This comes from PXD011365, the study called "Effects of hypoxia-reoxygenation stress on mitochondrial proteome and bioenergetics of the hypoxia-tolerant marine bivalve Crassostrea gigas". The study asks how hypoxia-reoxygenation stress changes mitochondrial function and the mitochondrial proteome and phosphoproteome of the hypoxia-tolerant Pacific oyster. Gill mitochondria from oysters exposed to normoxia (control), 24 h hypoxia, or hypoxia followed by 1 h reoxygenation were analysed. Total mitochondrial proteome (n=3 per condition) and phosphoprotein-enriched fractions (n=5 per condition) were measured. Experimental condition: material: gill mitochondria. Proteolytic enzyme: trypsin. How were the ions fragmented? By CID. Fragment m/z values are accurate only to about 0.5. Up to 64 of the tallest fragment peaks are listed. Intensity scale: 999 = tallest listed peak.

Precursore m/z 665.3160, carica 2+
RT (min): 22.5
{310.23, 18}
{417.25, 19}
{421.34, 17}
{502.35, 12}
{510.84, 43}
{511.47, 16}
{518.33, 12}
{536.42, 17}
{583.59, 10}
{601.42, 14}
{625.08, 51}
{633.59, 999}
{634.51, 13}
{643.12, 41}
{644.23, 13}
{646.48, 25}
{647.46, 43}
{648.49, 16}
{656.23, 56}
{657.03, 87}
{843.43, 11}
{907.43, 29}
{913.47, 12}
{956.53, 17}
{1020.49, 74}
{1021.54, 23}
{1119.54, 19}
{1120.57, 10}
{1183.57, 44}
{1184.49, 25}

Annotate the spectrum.
310.23 [y2], 417.25 [b3], 510.84 [b9++], 518.33 [b4], 656.23 [precursor-H2O++], 907.43 [b8], 1020.49 [b9], 1021.54 [b9 iso1], 1183.57 [b10], 1184.49 [b10 iso1]

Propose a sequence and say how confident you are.
RMETM(ox)AGNLYK
Certainty: 99%
Also possible: none

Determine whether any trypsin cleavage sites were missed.
Missed sites: 1, after R1.

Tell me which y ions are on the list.
y2.